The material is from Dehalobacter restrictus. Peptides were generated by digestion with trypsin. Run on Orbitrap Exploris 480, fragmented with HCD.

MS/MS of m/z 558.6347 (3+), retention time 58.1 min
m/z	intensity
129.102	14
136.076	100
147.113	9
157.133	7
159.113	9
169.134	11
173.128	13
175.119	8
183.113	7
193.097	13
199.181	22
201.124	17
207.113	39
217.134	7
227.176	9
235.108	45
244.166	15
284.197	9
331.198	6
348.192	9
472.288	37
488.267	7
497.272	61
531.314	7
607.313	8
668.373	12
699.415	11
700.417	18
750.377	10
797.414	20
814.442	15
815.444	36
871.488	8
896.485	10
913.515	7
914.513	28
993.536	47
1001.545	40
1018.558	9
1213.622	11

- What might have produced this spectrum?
  YAIIGYPVEHSLSPK
Reliability: firm

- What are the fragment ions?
  136.08 = imm. Y | 497.27 = y9^2 | 993.54 = y9 | 235.11 = b2 | 207.11 = a2 | 199.18 = internal-II-CO | 797.41 = y7 | 244.17 = y2 | 129.10 = y1-H2O | 668.37 = y6 | 1213.62 = y11 | 896.49 = y8 | 147.11 = y1 | 348.19 = b3 | 284.20 = internal-IIG | 227.18 = internal-II | 607.31 = y11^2 | 488.27 = y9-H2O^2 | 531.31 = y5 | 331.20 = y3
Likely interfering peptide: ISVDNLPSIR/2 at m/z 557.32, with 175.12 = y1 | 201.12 = b2 | 472.29 = y4 | 699.42 = y6 | 814.44 = y7 | 913.52 = y8